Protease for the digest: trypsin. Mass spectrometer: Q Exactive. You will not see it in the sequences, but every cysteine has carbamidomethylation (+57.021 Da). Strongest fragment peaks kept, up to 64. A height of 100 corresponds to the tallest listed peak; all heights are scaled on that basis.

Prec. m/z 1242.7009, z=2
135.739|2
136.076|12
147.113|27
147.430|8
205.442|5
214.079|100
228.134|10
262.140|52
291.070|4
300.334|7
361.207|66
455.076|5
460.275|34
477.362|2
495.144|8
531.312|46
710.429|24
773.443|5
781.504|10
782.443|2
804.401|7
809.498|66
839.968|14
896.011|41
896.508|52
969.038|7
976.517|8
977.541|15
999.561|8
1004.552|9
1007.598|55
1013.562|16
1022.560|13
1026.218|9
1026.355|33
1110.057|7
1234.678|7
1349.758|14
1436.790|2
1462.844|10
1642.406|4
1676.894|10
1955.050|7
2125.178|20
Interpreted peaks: 147.113: y1 +K, 262.140: y2 +D, 361.207: y3 +V, 460.275: y4 +V, 531.312: y5 +A, 1022.560: y9, 710.429: b7, 809.498: b8 +V, 1007.598: b10 +PT, 1349.758: b14, 1462.844: b15 +L, 782.443: b16^2+ +T, 896.011: b18^2+ +NL, 977.541: b19^2+ +Y, 1004.552: y9-H2O, 773.443: b16-H2O^2+, 969.038: b19-NH3^2+, 781.504: a8, 228.134: int(NL), 136.076: Y immonium, 896.508: b18^2+ M+1
Interpretation: LIGAAQRVPTPTGSLTNLYAVVDK
Est. probability: 99%
Calculated mass: 2483.3748 Da | Precursor error: +5.0 ppm | Matched intensity: 66% | Cleavages seen: 12 of 23 | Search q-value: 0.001